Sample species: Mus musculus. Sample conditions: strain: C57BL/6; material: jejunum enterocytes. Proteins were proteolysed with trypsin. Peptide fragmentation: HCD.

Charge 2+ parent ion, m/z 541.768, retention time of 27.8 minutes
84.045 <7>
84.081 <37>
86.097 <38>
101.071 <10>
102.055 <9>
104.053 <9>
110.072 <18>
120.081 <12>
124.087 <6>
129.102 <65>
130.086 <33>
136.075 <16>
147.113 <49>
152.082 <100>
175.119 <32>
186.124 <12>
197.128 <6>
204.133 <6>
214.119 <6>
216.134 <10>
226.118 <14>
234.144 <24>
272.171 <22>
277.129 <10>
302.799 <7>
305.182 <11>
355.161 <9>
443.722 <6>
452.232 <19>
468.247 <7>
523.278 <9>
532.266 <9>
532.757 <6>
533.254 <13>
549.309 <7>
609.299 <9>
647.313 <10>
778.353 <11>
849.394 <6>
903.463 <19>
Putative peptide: (+42.01)-HPQELMASK 85%; or something unlisted 15%
Elemental formula: C46H75N13O15S
Neutral mass: 1081.521 Da
Identified fragments:
m/z 84.05: imm E-H2O
m/z 84.08: imm K-NH3
m/z 86.10: imm L/I
m/z 101.07: imm Q
m/z 102.06: imm E
m/z 104.05: imm M
m/z 110.07: imm H
m/z 129.10: y1-H2O+
m/z 130.09: y1-NH3+
m/z 147.11: y1+
m/z 152.08: a1+
m/z 216.13: y2-H2O+
m/z 226.12: internal-PQ
m/z 234.14: y2+
m/z 277.13: b2+
m/z 305.18: y3+
m/z 355.16: internal-PQE
m/z 443.72: y8-NH3++
m/z 452.23: y8++
m/z 468.25: internal-PQEL
m/z 532.76: p-H2O++
m/z 533.25: p-NH3++
m/z 549.31: y5+
m/z 647.31: b5+
m/z 778.35: b6+
m/z 849.39: b7+
m/z 903.46: y8+